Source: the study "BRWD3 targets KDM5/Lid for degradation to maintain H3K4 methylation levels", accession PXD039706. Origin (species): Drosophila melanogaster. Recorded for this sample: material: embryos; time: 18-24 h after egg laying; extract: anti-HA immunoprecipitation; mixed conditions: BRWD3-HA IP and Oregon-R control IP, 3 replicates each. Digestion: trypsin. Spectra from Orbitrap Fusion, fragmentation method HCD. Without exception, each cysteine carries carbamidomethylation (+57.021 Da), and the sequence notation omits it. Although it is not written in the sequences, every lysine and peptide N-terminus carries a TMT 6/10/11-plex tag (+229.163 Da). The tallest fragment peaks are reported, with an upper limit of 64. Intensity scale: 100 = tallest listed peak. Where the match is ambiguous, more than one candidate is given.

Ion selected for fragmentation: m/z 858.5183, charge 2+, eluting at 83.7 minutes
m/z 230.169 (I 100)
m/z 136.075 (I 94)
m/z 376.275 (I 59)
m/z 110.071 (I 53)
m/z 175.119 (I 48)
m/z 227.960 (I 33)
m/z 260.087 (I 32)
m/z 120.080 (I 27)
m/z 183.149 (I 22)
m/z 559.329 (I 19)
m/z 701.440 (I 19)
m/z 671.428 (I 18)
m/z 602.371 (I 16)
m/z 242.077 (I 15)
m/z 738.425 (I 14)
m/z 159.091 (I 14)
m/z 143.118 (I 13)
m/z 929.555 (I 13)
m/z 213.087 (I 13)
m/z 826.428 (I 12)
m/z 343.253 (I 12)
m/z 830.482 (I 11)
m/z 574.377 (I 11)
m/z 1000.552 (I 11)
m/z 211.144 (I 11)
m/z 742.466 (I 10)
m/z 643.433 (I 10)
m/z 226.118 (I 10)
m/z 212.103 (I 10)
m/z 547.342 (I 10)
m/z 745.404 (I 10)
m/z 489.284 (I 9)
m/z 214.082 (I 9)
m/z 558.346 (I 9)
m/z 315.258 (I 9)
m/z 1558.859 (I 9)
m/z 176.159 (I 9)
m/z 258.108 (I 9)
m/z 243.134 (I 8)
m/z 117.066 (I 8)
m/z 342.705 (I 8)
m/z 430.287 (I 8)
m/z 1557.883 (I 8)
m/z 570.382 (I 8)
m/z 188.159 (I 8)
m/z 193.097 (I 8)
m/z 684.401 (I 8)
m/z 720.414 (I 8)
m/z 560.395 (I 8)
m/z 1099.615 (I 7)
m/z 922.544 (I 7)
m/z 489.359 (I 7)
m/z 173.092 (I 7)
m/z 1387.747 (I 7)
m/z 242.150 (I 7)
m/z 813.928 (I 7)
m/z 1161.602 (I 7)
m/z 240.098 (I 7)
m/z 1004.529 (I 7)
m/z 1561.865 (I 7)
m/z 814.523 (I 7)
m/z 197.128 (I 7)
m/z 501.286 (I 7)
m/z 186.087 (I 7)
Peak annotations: 376.275 y1 | 343.253 b1 | 430.287 b2 | 558.346 b3 | 671.428 b4 | 742.466 b5 | 1000.552 b7 | 1099.615 b8 | 315.258 a1 | 643.433 a4 | 230.169 tag ion
Best match: ISQLAEEVIQK
Estimated confidence: 0.90
Close rivals: n/a
Calculated monoisotopic mass: 1715.0235 Da
Precursor mass error: -0.8 ppm
Share of listed intensity explained: 25%
Backbone bonds with an ion: 8 of 10
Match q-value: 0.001
Species: Drosophila melanogaster